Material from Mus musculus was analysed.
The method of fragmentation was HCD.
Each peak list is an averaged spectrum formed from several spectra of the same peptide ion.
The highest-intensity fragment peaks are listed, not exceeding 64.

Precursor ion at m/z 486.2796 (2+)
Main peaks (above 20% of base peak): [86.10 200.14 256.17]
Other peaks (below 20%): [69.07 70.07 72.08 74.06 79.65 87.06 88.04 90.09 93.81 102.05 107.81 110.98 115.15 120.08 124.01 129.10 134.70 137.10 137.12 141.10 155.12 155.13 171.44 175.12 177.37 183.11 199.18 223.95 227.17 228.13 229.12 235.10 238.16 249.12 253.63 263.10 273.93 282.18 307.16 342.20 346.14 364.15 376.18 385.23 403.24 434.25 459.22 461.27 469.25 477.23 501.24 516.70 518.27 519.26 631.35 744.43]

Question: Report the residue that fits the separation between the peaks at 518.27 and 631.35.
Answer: The gap amounts to 113.08; the matching residue is leucine or isoleucine (L/I) at residue mass 113.08.

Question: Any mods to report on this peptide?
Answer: No modifications to list.

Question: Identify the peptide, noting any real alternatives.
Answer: VQLLDEVR (confident, 99%)

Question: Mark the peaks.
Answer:
  175.12 y(1)
  403.24 y(3)
  518.27 y(4)
  631.35 y(5)
  744.43 y(6)
  228.13 b(2)
  385.23 y(3)-H2O
  501.24 y(4)-NH3
  307.16 y(5)-H2O 2+
  200.14 a(2)
  199.18 int(LL-CO)
  227.17 int(LL)
  229.12 int(LD)
  342.20 int(LLD)
  72.08 imm. V
  86.10 imm. L/I
  88.04 imm. D
  102.05 imm. E
  519.26 y(4) isotope

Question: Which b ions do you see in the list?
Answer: b2.

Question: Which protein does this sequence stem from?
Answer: EMILIN-3 (Emilin3, P59900), residues 259 to 266.

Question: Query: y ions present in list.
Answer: y1, y3, y4, y5 and y6.